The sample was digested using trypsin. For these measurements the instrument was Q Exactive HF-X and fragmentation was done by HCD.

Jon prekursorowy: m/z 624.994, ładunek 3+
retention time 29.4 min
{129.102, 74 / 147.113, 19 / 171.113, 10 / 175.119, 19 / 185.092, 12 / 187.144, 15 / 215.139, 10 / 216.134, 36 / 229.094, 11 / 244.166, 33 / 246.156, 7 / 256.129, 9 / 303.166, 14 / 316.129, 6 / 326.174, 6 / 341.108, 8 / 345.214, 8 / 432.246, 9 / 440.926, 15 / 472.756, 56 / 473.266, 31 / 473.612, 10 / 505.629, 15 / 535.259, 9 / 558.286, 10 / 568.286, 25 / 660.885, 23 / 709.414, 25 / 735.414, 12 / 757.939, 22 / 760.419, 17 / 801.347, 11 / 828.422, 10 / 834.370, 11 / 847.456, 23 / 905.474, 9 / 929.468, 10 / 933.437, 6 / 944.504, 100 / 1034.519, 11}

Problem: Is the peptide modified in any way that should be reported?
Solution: Nope.

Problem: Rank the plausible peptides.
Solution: SKSPASVNGTPSSQLSTPK
Estimated confidence: confident, 99%

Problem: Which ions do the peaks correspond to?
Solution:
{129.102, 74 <y1-H2O+> / 147.113, 19 <y1+> / 171.113, 10 <n/a> / 175.119, 19 <n/a> / 185.092, 12 <internal-SP> / 187.144, 15 <n/a> / 215.139, 10 <n/a> / 216.134, 36 <b2+> / 229.094, 11 <n/a> / 244.166, 33 <y2+> / 246.156, 7 <n/a> / 256.129, 9 <internal-SPA> / 303.166, 14 <b3+> / 316.129, 6 <n/a> / 326.174, 6 <n/a> / 341.108, 8 <n/a> / 345.214, 8 <y3+> / 432.246, 9 <y4+> / 440.926, 15 <n/a> / 472.756, 56 <y9++> / 473.266, 31 <n/a> / 473.612, 10 <n/a> / 505.629, 15 <n/a> / 535.259, 9 <n/a> / 558.286, 10 <b6+> / 568.286, 25 <n/a> / 660.885, 23 <n/a> / 709.414, 25 <n/a> / 735.414, 12 <n/a> / 757.939, 22 <n/a> / 760.419, 17 <y7+> / 801.347, 11 <n/a> / 828.422, 10 <b9+> / 834.370, 11 <n/a> / 847.456, 23 <y8+> / 905.474, 9 <n/a> / 929.468, 10 <b10+> / 933.437, 6 <n/a> / 944.504, 100 <y9+> / 1034.519, 11 <n/a>}

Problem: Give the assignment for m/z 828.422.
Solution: The peak at m/z 828.422 is the ion b9+, which here means the first 9 residues (SKSPASVNG), charge 1+.

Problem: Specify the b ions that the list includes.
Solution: b2, b3, b6, b9 and b10.

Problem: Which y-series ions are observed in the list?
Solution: y1, y2, y3, y4, y7, y8 and y9.

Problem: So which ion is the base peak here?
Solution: The peak at m/z 944.504 is assigned to y9+, which represents the last 9 residues (PSSQLSTPK), charge 1+.